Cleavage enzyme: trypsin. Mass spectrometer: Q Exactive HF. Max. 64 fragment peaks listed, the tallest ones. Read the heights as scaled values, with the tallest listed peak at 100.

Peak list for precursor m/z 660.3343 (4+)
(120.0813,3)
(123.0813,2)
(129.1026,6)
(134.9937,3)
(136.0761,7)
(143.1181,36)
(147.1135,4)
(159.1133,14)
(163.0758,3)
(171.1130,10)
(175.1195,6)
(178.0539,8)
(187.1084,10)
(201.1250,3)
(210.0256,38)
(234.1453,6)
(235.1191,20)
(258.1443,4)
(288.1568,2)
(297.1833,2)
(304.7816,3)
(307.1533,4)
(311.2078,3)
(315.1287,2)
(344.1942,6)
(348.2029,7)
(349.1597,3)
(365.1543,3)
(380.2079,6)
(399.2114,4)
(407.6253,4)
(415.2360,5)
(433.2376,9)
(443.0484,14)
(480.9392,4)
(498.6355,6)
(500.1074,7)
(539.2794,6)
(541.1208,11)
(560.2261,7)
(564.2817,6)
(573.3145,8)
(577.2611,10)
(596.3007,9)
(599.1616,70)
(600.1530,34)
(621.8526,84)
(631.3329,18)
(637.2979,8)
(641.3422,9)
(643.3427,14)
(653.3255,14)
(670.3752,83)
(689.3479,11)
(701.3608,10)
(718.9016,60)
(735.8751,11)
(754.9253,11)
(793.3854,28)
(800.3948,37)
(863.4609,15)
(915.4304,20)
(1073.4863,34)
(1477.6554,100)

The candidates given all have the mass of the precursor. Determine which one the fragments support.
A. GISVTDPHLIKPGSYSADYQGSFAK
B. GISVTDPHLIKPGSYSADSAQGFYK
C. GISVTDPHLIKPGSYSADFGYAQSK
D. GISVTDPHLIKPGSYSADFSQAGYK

C (GISVTDPHLIKPGSYSADFGYAQSK). Number of matched b and y ions: 8 for A, 8 for B, 12 for C and 9 for D.

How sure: very high, 99%
Peak labels: y1+ 147.11; y2+ 234.15; y4+ 433.24; y5+ 596.30; y6+ 653.33; y7+ 800.39; y8+ 915.43; y10+ 1073.49; y14+ 1477.66; y19+++ 689.35; b2+ 171.11; b3+ 258.14; y1-H2O+ 129.10; y3-H2O+ 344.19; y4-H2O+ 415.24; a2+ 143.12; internal-SVT 288.16; internal-PHL 348.20; immonium F 120.08; immonium Y 136.08